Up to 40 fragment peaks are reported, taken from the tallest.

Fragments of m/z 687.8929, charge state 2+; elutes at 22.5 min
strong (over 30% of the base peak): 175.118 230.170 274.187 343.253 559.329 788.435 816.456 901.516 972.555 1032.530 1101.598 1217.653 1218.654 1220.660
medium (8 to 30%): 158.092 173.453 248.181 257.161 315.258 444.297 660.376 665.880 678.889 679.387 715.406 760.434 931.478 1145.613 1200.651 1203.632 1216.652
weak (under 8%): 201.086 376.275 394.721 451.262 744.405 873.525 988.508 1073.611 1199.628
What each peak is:
175.12  y1 +R
274.19  y2 +V
715.41  y6
816.46  y7 +T
931.48  y8 +D
1032.53  y9 +T
343.25  b1 +(+229.16)-L
444.30  b2 +T
559.33  b3 +D
660.38  b4 +T
788.44  b5 +Q
901.52  b6 +L
972.56  b7 +A
1101.60  b8 +E
158.09  y1-NH3
257.16  y2-NH3
315.26  a1
760.43  a5
873.53  a6
678.89  p-H2O++
201.09  int(AE)
230.17  whole tag
679.39  p-H2O++ iso1
Likeliest peptide: (+229.16)-LTDTQLAEVR
Est. probability: 0.99
PTMs: a TMT 6/10/11-plex tag on the N-terminus
Molecular formula: C56[13C]4H104N15[15N]O20
Calculated monoisotopic mass: 1373.7717 Da
Share of listed intensity explained: 67%
Backbone bonds with an ion: 9 of 9
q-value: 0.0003
Organism: Arabidopsis thaliana
Neutral mass: 1373.771 Da
Order taken from the database: none

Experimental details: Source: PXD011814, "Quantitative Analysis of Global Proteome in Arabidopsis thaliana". organism=Arabidopsis thaliana. The digestion used trypsin. Acquisition details: instrument Q Exactive, fragmentation HCD.